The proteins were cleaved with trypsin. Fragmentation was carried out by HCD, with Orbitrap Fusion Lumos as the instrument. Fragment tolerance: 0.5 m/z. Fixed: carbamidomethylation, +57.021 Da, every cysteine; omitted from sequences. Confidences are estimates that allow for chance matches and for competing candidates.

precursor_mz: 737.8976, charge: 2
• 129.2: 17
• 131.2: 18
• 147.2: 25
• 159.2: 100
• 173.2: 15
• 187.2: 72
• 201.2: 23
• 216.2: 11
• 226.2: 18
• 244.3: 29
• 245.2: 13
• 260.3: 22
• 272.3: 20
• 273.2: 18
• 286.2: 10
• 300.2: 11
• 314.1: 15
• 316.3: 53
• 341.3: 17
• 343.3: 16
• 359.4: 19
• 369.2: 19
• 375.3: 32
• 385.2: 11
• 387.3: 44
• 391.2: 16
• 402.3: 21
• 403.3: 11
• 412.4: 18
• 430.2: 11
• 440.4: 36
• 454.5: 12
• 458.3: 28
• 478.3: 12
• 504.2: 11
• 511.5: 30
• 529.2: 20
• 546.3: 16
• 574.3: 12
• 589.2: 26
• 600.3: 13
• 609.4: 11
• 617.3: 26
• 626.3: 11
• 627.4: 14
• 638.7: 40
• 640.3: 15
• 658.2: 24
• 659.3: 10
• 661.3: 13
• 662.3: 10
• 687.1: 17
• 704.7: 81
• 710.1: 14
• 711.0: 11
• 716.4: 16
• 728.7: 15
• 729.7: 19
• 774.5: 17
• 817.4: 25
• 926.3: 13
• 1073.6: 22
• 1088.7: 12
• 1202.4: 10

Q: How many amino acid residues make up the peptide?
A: Residue count: 14.

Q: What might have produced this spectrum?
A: {"SVEAAAELSAK[Carbamyl]DLK": "probable"}

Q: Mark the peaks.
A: 129.2 = y1-H2O | 147.2 = y1 | 159.2 = a2 | 187.2 = b2 | 260.3 = y2 | 316.3 = b3 | 359.4 = a4 | 369.2 = b4-H2O | 375.3 = y3 | 387.3 = b4 | 430.2 = a5 | 440.4 = b5-H2O | 458.3 = b5 | 529.2 = b6 | 546.3 = y4 | 617.3 = y5 | 640.3 = b7-H2O | 658.2 = b7 | 659.3 = b7 iso1 | 704.7 = y6 | 817.4 = y7 | 1088.7 = y10

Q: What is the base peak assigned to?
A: m/z 159.2 = a2; the first 2 residues (SV), charge 1+, minus CO.